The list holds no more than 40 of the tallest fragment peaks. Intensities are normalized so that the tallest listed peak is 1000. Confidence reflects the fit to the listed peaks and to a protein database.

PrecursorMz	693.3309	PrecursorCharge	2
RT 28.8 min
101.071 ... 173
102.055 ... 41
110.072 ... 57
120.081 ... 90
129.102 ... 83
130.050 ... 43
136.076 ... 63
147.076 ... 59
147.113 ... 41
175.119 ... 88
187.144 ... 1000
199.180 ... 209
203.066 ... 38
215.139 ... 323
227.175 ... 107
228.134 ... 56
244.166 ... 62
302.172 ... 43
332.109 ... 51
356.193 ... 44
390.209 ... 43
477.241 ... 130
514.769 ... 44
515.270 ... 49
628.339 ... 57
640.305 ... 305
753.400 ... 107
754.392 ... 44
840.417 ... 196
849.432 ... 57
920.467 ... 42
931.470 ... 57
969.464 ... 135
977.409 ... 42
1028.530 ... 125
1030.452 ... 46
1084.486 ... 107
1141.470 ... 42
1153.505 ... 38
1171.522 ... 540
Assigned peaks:
175.119	y1
390.209	y3
477.241	y4
640.305	y5
840.417	y7
969.464	y8
1084.486	y9
1171.522	y10
215.139	b2
302.172	b3
1153.505	y10-H2O
187.144	a2
203.066	internal-SD
332.109	internal-SDE
101.071	imm(Q)
102.055	imm(E)
136.076	imm(Y)
Possible identities:
- TLSDESIYSSQR 0.99
Elemental formula: C57H92N16O24 | Precursor mass error: +0.2 ppm | From protein: Signal-induced proliferation-associated 1-like protein 1 (Sipa1l1, Q8C0T5) | Location: 1562-1573

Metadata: The sample material stems from Mus musculus. Digest: trypsin. Mass spectrometer used: Q Exactive HF.